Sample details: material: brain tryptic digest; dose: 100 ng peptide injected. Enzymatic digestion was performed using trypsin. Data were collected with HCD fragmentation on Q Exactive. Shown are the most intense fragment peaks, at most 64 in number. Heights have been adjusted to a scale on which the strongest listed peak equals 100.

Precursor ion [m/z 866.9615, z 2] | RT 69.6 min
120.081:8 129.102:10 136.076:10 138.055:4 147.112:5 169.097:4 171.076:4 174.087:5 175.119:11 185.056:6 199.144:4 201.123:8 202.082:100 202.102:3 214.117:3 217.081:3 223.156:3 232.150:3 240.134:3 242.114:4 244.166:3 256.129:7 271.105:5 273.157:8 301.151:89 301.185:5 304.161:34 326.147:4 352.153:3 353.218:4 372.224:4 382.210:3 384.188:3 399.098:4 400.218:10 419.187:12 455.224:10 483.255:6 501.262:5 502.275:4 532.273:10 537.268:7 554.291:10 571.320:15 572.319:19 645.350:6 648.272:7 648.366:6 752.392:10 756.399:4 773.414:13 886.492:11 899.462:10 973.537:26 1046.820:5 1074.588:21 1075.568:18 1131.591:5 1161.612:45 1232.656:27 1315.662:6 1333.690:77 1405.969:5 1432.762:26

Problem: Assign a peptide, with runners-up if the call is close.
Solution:
1) SNVVTASTSIQLLDER (prob. 0.99)

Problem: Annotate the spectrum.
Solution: {"202.08": "b2", "301.15": "b3", "1333.69": "y12", "1161.61": "y10", "304.16": "y2", "1232.66": "y11", "1432.76": "y13", "973.54": "y8", "1074.59": "y9", "773.41": "y6", "419.19": "y3", "175.12": "y1", "886.49": "y7", "554.29": "b6-H2O", "532.27": "y4", "400.22": "b4", "273.16": "a3", "201.12": "internal VT", "483.26": "b5-H2O", "645.35": "y5", "185.06": "b2-NH3", "174.09": "a2", "501.26": "b5", "372.22": "a4", "199.14": "internal VV", "214.12": "internal NV", "382.21": "b4-H2O"}

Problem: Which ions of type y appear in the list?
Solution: y1, y2, y3, y4, y5, y6, y7, y8, y9, y10, y11, y12 and y13.

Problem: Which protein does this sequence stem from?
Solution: Voltage-dependent calcium channel subunit alpha-2/delta-3 (Cacna2d3, Q9Z1L5), residues 795 to 810.

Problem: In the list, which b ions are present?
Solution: b2, b3, b4 and b5.